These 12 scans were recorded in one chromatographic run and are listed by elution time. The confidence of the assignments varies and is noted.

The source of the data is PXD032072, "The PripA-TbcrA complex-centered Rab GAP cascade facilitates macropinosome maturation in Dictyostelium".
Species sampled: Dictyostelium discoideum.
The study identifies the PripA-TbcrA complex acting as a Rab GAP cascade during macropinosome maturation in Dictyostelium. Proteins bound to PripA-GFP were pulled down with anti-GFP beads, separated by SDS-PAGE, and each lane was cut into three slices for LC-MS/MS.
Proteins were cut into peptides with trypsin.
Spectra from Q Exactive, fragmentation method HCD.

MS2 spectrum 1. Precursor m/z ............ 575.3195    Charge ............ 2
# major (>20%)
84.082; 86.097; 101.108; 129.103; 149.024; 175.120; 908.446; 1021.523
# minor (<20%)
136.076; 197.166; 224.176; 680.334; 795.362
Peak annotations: y1 175.120; y6 795.362; y7 908.446; y8 1021.523; b2-18 224.176; a1 101.108; immonium K-17 84.082; immonium L/I 86.097; immonium Y 136.076
Peptide call: KLLNDLYDR 0.98

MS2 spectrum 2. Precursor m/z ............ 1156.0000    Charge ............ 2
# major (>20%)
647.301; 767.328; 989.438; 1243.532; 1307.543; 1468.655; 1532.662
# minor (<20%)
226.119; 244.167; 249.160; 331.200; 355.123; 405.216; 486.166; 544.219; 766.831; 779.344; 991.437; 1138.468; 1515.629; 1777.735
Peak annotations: y2 244.167; y3 331.200; y6 647.301; y10 989.438; y14 1307.543; y16 1532.662; y16(2+) 766.831; y19 1777.735; b3 405.216; b7 779.344; y16-64 1468.655; a2 249.160; int. PQ 226.119; int. PQGGGM[Oxidation] 544.219; y16(2+) 13C 767.328
Peptide call: LYQEGGMPQGGGM[Oxidation]PGGMSNDSPK 0.90

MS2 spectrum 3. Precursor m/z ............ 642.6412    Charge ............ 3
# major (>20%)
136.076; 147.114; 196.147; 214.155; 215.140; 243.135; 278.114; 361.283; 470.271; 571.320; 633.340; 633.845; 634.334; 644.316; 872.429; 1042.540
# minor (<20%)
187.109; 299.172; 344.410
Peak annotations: none made
Peptide call: no reliable match

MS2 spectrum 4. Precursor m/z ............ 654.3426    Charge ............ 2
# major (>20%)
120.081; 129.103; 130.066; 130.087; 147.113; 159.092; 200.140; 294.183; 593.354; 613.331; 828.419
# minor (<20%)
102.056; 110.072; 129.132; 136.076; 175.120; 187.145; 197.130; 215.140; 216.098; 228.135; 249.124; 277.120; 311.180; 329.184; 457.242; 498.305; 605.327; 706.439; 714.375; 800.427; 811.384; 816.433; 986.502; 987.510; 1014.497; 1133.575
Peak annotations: y1 147.113; y2 294.183; b4 498.305; b5 613.331; b6 714.375; b7 828.419; b8 1014.497; y1-18 129.103; y1-17 130.087; y9-18 1133.575; b7-17 811.384; a7 800.427; a8 986.502; int. TN 216.098; immonium E 102.056; immonium F 120.081; immonium W 159.092; a8 13C 987.510
Peptide call: RIEVDTNWFK 0.95

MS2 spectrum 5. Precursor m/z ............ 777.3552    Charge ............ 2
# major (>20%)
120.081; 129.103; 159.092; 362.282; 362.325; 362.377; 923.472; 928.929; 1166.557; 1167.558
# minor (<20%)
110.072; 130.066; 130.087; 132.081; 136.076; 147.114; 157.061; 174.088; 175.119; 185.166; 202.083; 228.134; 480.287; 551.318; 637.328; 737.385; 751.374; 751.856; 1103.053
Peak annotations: y1 147.114; y4 480.287; y5 551.318; y7 737.385; y8 923.472; y11 1166.557; b2 202.083; y1-18 129.103; y1-17 130.087; a2 174.088; immonium Y 136.076; immonium W 159.092; y11 13C 1167.558
Peptide call: NSWGADWGEAGYLK 0.90

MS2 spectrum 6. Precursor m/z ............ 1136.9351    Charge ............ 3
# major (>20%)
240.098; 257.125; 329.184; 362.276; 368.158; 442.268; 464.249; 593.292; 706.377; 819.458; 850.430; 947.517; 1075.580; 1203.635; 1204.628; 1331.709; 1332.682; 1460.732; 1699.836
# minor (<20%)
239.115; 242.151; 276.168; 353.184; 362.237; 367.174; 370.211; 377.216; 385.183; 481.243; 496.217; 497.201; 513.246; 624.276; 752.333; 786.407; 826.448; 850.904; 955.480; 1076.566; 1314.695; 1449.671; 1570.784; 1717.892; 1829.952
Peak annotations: none made
Peptide call: unidentified

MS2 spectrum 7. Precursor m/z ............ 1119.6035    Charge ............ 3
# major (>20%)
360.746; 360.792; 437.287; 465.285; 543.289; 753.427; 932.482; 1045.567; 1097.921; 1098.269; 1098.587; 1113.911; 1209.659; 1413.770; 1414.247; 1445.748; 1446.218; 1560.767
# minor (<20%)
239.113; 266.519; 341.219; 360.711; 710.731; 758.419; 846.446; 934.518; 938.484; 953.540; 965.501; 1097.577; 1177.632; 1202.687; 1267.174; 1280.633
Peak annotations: none made
Peptide call: no peptide assigned

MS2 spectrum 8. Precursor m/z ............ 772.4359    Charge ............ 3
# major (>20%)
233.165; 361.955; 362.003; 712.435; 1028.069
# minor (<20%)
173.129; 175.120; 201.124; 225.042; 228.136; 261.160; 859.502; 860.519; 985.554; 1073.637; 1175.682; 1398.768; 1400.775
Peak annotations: y1 175.120; y6 712.435; y7 859.502; y9 1073.637; y12 1398.768; y20(2+) 1028.069; b2 261.160; a2 233.165; int. IS-28 173.129; int. IS 201.124; int. VAG 228.136
Peptide call: FISGSVAGVVSHTTLFPLEVVR 0.90

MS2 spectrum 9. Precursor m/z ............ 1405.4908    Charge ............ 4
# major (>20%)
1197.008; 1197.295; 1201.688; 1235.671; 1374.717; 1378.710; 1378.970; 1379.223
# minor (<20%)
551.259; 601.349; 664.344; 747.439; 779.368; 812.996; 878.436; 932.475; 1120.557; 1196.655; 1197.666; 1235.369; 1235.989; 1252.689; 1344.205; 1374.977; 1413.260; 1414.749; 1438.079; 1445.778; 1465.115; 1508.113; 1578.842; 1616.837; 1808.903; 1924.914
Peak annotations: none made
Peptide call: unassigned

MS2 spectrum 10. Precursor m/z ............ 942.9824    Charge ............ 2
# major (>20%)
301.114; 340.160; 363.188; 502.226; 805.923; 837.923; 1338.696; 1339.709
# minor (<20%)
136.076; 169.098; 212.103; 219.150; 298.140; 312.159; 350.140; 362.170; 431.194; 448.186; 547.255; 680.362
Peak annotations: y3 363.188; y6 680.362; y12 1338.696; b3 362.170; b5 547.255; a2 219.150; int. PAE 298.140; int. DNA 301.114; int. FDNA 448.186; y12 13C 1339.709
Peptide call: VFDNAPAEFTIFAVDTK 0.90

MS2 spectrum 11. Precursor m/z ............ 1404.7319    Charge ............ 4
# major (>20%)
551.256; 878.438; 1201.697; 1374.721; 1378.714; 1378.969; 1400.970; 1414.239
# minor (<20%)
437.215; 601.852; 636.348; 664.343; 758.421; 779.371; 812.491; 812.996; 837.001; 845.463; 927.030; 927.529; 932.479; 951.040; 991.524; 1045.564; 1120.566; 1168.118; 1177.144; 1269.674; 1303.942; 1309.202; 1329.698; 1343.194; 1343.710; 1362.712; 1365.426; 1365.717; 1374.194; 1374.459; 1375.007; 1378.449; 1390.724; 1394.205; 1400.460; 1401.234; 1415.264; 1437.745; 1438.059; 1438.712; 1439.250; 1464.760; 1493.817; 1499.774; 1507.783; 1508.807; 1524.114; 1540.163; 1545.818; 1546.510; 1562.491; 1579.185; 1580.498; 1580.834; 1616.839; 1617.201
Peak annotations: none made
Peptide call: none found

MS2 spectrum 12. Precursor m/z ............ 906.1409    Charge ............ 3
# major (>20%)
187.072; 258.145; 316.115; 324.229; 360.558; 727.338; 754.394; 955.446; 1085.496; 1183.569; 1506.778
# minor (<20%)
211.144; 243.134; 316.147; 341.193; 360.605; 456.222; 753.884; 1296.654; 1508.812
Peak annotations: none made
Peptide call: none found